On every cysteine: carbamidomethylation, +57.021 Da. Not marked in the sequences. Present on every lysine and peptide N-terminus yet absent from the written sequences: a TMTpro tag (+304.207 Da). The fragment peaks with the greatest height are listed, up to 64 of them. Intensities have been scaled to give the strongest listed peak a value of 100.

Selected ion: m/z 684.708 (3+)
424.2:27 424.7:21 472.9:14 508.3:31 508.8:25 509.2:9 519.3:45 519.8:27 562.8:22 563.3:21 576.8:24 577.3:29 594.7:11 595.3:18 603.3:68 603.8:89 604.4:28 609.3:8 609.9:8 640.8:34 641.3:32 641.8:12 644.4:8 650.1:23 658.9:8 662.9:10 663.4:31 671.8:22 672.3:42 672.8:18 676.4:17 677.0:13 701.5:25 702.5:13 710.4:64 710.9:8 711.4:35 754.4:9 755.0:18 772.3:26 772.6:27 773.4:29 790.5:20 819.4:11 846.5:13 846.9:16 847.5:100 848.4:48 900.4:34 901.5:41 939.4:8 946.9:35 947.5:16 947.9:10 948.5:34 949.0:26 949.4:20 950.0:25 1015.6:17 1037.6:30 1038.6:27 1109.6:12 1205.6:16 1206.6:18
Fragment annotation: {"644.4": "y5", "701.5": "y6 +G", "772.6": "y7 +A", "900.4": "y8 +Q", "1037.6": "y9 +H", "519.3": "y9²⁺", "1205.6": "y11 +PA", "603.8": "y11²⁺", "672.3": "y12²⁺ +H", "710.4": "b3 +YIE", "847.5": "b4 +H", "472.9": "b5²⁺ +P", "1015.6": "b6 +A", "508.3": "b6²⁺", "576.8": "b7²⁺ +H", "640.8": "b8²⁺ +Q", "676.4": "b9²⁺ +A", "754.4": "b11²⁺ +GV", "846.9": "b13²⁺ +AL", "939.4": "b14²⁺ +W", "563.3": "b2-H2O", "702.5": "y6+i", "848.4": "b4+i"}
Likeliest peptide: YIEHPAHQAGVALWR - very strong
Modified residues: only the fixed ones
Monoisotopic mass: 2051.1026 Da
Backbone bonds with an ion: 11 of 14
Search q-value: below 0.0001
Protein's organism: Streptomyces formicae
Measured neutral mass: 2051.102 Da
Order not fixed by the main ion series: Y1-E3, A12-L13

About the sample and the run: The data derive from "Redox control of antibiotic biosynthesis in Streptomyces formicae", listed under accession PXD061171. The sample originates from Streptomyces formicae. Experimental condition: material: whole-cell biomass; medium: SFM agar; time: 5 days growth. enzyme=trypsin. Instrument used: Orbitrap Eclipse. Fragmentation used: CID. Fragment tolerance: 0.5 m/z.